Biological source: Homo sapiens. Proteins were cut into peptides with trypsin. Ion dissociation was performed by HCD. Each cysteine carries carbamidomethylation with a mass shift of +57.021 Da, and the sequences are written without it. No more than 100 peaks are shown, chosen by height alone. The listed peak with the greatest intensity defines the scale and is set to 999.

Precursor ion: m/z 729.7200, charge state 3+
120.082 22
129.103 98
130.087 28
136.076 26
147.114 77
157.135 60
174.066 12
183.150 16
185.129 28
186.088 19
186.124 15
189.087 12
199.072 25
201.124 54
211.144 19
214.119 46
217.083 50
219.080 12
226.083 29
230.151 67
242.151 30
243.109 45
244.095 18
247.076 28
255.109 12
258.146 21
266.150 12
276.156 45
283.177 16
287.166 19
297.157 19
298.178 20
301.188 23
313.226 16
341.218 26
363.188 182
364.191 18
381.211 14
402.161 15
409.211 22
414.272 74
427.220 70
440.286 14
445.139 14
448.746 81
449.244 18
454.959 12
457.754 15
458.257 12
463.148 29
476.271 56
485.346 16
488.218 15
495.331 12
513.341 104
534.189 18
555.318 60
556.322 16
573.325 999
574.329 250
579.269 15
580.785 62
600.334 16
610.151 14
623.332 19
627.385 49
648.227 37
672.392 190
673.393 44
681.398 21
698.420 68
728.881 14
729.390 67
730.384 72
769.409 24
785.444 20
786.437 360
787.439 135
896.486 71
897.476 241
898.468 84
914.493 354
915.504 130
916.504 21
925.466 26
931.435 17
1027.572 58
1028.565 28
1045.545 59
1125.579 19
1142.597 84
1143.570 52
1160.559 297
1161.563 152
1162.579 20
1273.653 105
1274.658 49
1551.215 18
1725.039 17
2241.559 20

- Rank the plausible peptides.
  1. TKAIVNASEMDIQNVPLSEK (prob. 99%)

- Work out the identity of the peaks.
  {"147.114": "y1", "276.156": "y2", "363.188": "y3", "476.271": "y4", "573.325": "y5", "287.166": "y5++", "672.392": "y6", "786.437": "y7", "1027.572": "y9", "1142.597": "y10", "230.151": "b2", "301.188": "b3", "414.272": "b4", "513.341": "b5", "627.385": "b6", "698.420": "b7", "785.444": "b8", "914.493": "b9", "457.754": "b9++", "1045.545": "b10", "1160.559": "b11", "580.785": "b11++", "1273.653": "b12", "129.103": "y1-H2O", "130.087": "y1-NH3", "258.146": "y2-H2O", "555.318": "y5-H2O", "769.409": "y7-NH3", "1125.579": "y10-NH3", "283.177": "b3-H2O", "495.331": "b5-H2O", "681.398": "b7-NH3", "896.486": "b9-H2O", "897.476": "b9-NH3", "448.746": "b9-H2O++", "485.346": "a5", "157.135": "internal AI-CO", "183.150": "internal PL-CO", "185.129": "internal AI", "186.088": "internal NA", "186.124": "internal VN-CO", "189.087": "internal SE-CO", "199.072": "internal SE-H2O", "201.124": "internal LS", "211.144": "internal PL", "214.119": "internal VN", "217.083": "internal SE", "219.080": "internal MD-CO", "242.151": "internal IQ", "243.109": "internal QN", "247.076": "internal MD", "298.178": "internal PLS", "313.226": "internal KAI", "402.161": "internal NASE", "427.220": "internal PLSE", "463.148": "internal SEMD", "488.218": "internal MDIQ", "364.191": "y3 iso1", "449.244": "b9-H2O++ iso1", "458.257": "b9++ iso1", "556.322": "y5-H2O iso1", "574.329": "y5 iso1", "673.393": "y6 iso1", "787.439": "y7 iso1", "915.504": "b9 iso1", "916.504": "b9 iso2", "1161.563": "b11 iso1", "1274.658": "b12 iso1"}

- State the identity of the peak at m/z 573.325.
  The ion at m/z 573.325 is y5, corresponding to the last 5 residues (PLSEK), charge 1+.